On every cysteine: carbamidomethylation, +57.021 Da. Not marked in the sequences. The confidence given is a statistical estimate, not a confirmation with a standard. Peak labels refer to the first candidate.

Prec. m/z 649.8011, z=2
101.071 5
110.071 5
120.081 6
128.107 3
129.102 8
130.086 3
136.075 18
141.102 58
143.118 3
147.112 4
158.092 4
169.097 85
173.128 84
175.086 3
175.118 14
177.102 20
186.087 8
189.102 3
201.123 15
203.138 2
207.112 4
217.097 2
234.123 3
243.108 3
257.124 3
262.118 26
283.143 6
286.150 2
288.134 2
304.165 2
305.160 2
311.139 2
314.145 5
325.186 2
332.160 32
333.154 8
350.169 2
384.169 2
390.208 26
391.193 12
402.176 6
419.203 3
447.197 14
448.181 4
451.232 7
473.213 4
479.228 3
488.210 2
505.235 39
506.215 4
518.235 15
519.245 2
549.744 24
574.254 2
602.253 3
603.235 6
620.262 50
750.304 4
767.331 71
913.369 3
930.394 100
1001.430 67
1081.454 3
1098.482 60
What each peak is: {"175.118": "y_1 +R", "390.208": "y_3 +SQ", "505.235": "y_4 +D", "620.262": "y_5 +N(+0.98)", "767.331": "y_6 +F", "384.169": "y_6^2", "930.394": "y_7 +Y", "1001.430": "y_8 +A", "1098.482": "y_9 +P", "549.744": "y_9^2", "201.123": "b_2 +TV", "158.092": "y_1-NH3", "286.150": "y_2-NH3", "488.210": "y_4-NH3", "602.253": "y_5-H2O", "603.235": "y_5-NH3", "750.304": "y_6-NH3", "913.369": "y_7-NH3", "1081.454": "y_9-NH3", "173.128": "a_2", "141.102": "internal PA-CO", "169.097": "internal PA", "283.143": "internal YF-CO", "311.139": "internal YF", "332.160": "internal PAY", "479.228": "internal PAYF", "101.071": "immonium Q", "120.081": "immonium F", "136.075": "immonium Y"}
Likeliest peptide: TVPAYFN(+0.98)DSQR (prob. 0.70); or TVPAYFNDSQ(+0.98)R (prob. 0.30)

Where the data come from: The sample was taken from Homo sapiens. Sample conditions: clinical group: histologically normal; time: adult; material: liver; extract: basic reversed-phase peptide fractionation; method: basic reversed-phase fractionation, LTQ Orbitrap Velos; fraction: 18. The fragments were produced by HCD.